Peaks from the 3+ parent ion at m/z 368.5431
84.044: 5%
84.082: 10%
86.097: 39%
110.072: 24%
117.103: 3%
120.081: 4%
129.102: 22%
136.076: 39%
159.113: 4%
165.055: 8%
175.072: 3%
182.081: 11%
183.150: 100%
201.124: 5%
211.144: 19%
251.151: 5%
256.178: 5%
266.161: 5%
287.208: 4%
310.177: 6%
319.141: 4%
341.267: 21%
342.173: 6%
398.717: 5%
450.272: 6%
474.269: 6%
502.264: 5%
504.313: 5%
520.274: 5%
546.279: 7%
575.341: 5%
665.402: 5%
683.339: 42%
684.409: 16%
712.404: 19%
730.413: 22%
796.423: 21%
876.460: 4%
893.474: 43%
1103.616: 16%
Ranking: {"PLPLHRAHY": "99%"}
Modifications: none | Chemical formula: C52H78N16O11 | Intensity explained: 70% | Bond coverage: 6 of 8 | Protein: Alpha-2-HS-glycoprotein (AHSG, P12763) | Protein positions: 301-309 | Organism: Bos taurus
What each peak is:
84.044: 5% <?>
84.082: 10% <?>
86.097: 39% <imm L/I>
110.072: 24% <imm H>
117.103: 3% <?>
120.081: 4% <?>
129.102: 22% <?>
136.076: 39% <imm Y>
159.113: 4% <?>
165.055: 8% <?>
175.072: 3% <?>
182.081: 11% <y_1>
183.150: 100% <a_2>
201.124: 5% <?>
211.144: 19% <b_2>
251.151: 5% <int. LH>
256.178: 5% <?>
266.161: 5% <?>
287.208: 4% <?>
310.177: 6% <?>
319.141: 4% <y_2>
341.267: 21% <?>
342.173: 6% <y_5^2+>
398.717: 5% <y_6^2+>
450.272: 6% <?>
474.269: 6% <?>
502.264: 5% <int. HRAH>
504.313: 5% <?>
520.274: 5% <?>
546.279: 7% <y_4>
575.341: 5% <int. PLHRA>
665.402: 5% <?>
683.339: 42% <y_5>
684.409: 16% <?>
712.404: 19% <int. PLHRAH>
730.413: 22% <?>
796.423: 21% <y_6>
876.460: 4% <?>
893.474: 43% <y_7>
1103.616: 16% <parent>

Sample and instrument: The sample was taken from Homo sapiens. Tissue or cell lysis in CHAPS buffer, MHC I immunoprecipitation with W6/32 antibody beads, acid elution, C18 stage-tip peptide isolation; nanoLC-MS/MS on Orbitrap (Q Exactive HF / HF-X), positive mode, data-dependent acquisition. Recorded for this sample: extract: MHC class I immunoprecipitated peptides. Keep in mind that nobody digested this sample with a protease before measuring it.